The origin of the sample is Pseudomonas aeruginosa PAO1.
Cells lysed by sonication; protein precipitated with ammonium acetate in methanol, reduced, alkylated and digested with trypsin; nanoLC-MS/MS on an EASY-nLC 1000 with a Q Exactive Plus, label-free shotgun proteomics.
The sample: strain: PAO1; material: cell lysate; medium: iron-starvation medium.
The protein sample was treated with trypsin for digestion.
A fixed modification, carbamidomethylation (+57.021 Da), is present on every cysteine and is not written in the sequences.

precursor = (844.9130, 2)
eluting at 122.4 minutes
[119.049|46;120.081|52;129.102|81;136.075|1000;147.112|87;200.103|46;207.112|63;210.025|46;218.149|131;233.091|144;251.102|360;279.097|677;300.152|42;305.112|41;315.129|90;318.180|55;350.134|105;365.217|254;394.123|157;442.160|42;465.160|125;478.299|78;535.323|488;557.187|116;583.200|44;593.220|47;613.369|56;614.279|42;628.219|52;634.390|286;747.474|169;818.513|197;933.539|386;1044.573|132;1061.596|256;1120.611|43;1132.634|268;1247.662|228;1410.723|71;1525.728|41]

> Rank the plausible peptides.
1) YDYDAQDALVGLFAK - high

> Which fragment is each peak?
147.11 = y1, 218.15 = y2, 365.22 = y3, 478.30 = y4, 535.32 = y5, 634.39 = y6, 747.47 = y7, 818.51 = y8, 933.54 = y9, 1061.60 = y10, 1132.63 = y11, 1247.66 = y12, 1410.72 = y13, 279.10 = b2, 442.16 = b3, 557.19 = b4, 628.22 = b5, 129.10 = y1-H2O, 1044.57 = y10-NH3, 251.10 = a2, 200.10 = AQ internal, 300.15 = DAL internal, 315.13 = DAQ internal, 318.18 = GLF internal, 350.13 = YDA internal, 394.12 = DYD internal, 465.16 = DYDA internal, 120.08 = F immonium, 136.08 = Y immonium

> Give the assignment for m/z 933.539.
m/z 933.539 = y9; the last 9 residues (DALVGLFAK), charge 1+.